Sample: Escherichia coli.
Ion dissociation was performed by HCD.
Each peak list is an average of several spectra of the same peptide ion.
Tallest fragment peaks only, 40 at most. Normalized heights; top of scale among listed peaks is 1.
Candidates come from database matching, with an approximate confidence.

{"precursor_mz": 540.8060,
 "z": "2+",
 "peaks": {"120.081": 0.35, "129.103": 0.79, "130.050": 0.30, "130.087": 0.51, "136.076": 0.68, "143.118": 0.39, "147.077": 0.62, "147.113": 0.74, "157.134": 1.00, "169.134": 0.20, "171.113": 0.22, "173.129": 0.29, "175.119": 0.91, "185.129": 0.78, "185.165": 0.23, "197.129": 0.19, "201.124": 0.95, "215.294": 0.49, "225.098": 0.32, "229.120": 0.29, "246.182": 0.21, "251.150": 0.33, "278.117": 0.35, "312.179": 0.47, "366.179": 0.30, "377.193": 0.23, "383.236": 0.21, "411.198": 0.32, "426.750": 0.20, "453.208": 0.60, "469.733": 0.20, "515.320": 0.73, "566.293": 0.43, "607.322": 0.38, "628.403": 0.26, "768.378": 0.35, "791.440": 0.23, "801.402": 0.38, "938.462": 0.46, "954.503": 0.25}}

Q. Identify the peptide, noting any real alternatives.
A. DLSHIPTAVK [near certain]

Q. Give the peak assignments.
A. 201.124 is a2; 129.103 is y1-18; 147.113 is y1; 515.320 is y5; 453.208 is b4; 130.087 is y1-17; 566.293 is b5; 229.120 is b2; 628.403 is y6; 383.236 is y7^2; 246.182 is y2; 426.750 is y8^2